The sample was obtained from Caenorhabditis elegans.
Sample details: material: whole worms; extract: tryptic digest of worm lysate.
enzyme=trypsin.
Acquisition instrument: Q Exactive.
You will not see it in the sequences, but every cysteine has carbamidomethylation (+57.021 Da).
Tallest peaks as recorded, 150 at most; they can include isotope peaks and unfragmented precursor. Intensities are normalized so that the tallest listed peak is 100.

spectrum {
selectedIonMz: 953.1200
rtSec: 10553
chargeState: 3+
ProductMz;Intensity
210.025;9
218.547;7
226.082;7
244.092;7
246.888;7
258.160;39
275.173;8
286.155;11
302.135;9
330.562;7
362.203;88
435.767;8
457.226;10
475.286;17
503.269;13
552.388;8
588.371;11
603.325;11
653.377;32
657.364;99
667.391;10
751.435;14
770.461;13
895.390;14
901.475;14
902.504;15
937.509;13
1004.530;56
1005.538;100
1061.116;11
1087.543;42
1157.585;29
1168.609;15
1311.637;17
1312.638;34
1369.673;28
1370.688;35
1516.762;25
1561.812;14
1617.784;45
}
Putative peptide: KLLNEVEMAEMEENEMWYLISQK, 0.90
Theoretical neutral mass: 2856.3384 Da
Bond coverage: 8 of 22
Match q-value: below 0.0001
Residues the ladder does not order: K1-E10, M11-E13, N14-M16, Q22-K23
Explained peaks:
275.173 → y2
362.203 → y3
475.286 → y4
588.371 → y5
751.435 → y6
937.509 → y7
1311.637 → y10
1157.585 → b10